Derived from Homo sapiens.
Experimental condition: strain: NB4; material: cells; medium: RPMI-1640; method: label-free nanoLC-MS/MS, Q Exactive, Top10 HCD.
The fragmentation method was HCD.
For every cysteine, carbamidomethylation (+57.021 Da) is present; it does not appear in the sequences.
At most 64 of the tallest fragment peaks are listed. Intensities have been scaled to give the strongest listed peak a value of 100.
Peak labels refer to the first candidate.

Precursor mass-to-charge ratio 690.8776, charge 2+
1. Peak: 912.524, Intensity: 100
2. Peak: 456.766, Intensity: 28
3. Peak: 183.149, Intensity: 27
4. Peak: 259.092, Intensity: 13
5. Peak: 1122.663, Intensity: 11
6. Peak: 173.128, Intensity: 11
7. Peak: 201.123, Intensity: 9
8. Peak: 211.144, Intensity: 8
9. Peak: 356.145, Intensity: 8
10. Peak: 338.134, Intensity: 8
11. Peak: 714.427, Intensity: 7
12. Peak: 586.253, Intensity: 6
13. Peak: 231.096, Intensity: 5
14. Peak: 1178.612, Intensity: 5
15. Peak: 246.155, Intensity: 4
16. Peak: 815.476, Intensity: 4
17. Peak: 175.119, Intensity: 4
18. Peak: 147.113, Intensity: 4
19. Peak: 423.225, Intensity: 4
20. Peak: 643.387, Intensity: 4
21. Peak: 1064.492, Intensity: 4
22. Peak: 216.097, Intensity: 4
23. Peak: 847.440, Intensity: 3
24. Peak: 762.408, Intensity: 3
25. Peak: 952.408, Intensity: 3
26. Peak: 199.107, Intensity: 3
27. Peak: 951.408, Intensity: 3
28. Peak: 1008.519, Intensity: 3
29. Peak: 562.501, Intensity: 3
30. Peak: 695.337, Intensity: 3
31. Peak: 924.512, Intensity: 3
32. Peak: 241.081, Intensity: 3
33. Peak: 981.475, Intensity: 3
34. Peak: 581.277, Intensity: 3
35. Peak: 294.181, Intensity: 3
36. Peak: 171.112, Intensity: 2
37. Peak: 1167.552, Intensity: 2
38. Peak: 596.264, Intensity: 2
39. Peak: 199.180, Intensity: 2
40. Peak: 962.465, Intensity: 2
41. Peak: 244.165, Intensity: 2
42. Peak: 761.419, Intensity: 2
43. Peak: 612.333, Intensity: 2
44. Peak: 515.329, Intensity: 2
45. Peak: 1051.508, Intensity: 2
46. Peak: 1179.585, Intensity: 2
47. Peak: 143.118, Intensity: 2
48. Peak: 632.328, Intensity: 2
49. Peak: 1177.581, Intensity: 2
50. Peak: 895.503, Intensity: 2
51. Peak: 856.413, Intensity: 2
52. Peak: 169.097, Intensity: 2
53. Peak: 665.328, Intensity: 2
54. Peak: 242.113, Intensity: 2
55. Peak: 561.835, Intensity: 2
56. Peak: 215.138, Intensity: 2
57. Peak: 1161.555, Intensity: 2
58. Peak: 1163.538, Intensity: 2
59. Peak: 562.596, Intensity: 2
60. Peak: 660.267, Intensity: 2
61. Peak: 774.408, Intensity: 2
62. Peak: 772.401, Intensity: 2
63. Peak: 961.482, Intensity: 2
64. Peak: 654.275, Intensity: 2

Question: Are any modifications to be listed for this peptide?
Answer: Yes, it bears deamidation on Q1.

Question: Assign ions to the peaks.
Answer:
m/z 171.112: internal PT-CO
m/z 175.119: y1
m/z 183.149: internal PI-CO
m/z 199.107: internal PT
m/z 211.144: internal PI
m/z 231.096: a2
m/z 241.081: b2-H2O
m/z 259.092: b2
m/z 338.134: b3-H2O
m/z 356.145: b3
m/z 456.766: y8^2
m/z 515.329: y4
m/z 561.835: y10^2
m/z 643.387: y5
m/z 714.427: y6
m/z 815.476: y7
m/z 895.503: y8-NH3
m/z 912.524: y8
m/z 1122.663: y10

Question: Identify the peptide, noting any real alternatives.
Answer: Q[Deamidated]EPIPTAQLVQR
P(correct): 0.99
Also possible: nothing close

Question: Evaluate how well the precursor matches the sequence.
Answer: Expected m/z 690.8777; deviation -0.2 ppm.